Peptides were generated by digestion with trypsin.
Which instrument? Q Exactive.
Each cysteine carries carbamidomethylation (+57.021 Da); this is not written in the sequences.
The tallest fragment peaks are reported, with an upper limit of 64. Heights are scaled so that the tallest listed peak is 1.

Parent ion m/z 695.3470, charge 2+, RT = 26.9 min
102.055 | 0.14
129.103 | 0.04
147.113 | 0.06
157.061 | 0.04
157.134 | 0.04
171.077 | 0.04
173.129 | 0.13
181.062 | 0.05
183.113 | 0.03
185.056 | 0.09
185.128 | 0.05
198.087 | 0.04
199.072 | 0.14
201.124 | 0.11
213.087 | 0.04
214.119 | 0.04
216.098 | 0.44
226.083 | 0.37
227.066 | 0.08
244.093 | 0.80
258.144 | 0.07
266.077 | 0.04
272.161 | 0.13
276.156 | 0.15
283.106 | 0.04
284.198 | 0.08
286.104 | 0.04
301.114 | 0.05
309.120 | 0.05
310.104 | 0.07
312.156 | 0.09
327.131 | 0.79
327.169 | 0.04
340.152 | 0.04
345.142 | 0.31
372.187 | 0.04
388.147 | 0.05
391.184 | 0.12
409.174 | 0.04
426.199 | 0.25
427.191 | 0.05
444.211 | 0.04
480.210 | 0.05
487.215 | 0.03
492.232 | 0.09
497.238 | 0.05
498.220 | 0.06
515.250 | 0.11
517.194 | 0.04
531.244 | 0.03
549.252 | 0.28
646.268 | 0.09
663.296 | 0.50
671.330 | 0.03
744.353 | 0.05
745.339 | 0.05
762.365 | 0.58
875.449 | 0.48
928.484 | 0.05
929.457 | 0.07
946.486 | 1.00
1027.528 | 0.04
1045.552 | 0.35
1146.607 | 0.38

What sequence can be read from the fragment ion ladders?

From precursor m/z 695.3470 and charge 2+, the neutral mass comes to 1388.679 Da.

y series, C-terminal end first, starting from the mass of water plus a proton (19.018):
y1 147.113: +128.095 = K
y2 276.156: +129.043 = E
y3 391.184: +115.028 = D
y4 492.232: +101.048 = T
y5 549.252: +57.020 = G
y6 663.296: +114.044 = N
y7 762.365: +99.069 = V
y8 875.449: +113.084 = L/I
y9 946.486: +71.037 = A
y10 1045.552: +99.066 = V
y11 1146.607: +101.055 = T
Between the last y ion and the whole peptide (MH+): 243.08 = a gap, perhaps D + Q, or E + N

Series: b; read from: N-terminus; start: a proton (1.007):
b2 244.093: +243.086 = a gap, perhaps D + Q, or E + N, or G + W
b3 345.142: +101.049 = T
b4 444.211: +99.069 = V
b5 515.250: +71.039 = A

Reading, N- to C-terminus: <243.086>TVALVNGTDEK (unresolved stretches are given as masses). I and L are not distinguished.

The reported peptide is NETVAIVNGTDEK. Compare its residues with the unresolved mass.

243.086 = NE (calculated 243.086)
Whole peptide: calculated 1388.678 Da, measured 1388.679.

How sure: secure, 99%
Ion assignments:
  946.486 y9
  244.093 b2
  327.131 b3-18
  762.365 y7
  663.296 y6
  875.449 y8
  216.098 a2
  1146.607 y11
  226.083 b2-18
  1045.552 y10
  345.142 b3
  549.252 y5
  426.199 b4-18
  276.156 y2
  102.055 immonium E
  173.129 internal TV-28
  272.161 internal TVA
  391.184 y3
  201.124 internal TV
  515.250 b5
  492.232 y4
  646.268 y6-17
  284.198 internal VAI
  227.066 b2-17
  258.144 y2-18
  929.457 y9-17
  498.220 b5-17
  147.113 y1
  745.339 y7-17
  928.484 y9-18
  744.353 y7-18
  185.128 internal AI
  497.238 b5-18
  388.147 internal NGTD
  129.103 y1-18
  157.134 internal AI-28
  214.119 internal VN
  372.187 internal VNGT
  444.211 b4
  183.113 internal TV-18
  531.244 y5-18